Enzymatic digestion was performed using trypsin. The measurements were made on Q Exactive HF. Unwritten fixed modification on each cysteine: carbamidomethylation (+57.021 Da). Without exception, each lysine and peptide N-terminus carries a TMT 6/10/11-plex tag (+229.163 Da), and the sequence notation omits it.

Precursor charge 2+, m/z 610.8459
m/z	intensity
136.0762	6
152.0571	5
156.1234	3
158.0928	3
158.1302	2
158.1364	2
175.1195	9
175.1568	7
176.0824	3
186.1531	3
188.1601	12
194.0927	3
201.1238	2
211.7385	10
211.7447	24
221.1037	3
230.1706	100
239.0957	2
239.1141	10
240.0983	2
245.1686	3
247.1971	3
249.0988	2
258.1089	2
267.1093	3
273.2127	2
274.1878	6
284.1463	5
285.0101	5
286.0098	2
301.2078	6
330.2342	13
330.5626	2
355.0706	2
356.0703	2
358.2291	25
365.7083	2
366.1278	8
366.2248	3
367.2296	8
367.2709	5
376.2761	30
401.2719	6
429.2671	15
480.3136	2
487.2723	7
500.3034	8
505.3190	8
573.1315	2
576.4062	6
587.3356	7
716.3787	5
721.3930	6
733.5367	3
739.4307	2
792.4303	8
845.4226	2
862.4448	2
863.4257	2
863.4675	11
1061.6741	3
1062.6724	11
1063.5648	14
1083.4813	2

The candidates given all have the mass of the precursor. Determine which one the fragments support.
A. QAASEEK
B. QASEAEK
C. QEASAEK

Candidate A. Matched b and y ions by option: 11 for A, 8 for B and 7 for C.

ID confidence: very high, 98%
Peak identities: 230.1706 cleaved tag | 330.2342 a1 | 358.2291 b1 | 376.2761 y1 | 401.2719 a2 | 429.2671 b2 | 500.3034 b3 | 505.3190 y2 | 587.3356 b4 | 716.3787 b5 | 721.3930 y4 | 792.4303 y5 | 845.4226 b6 | 863.4675 y6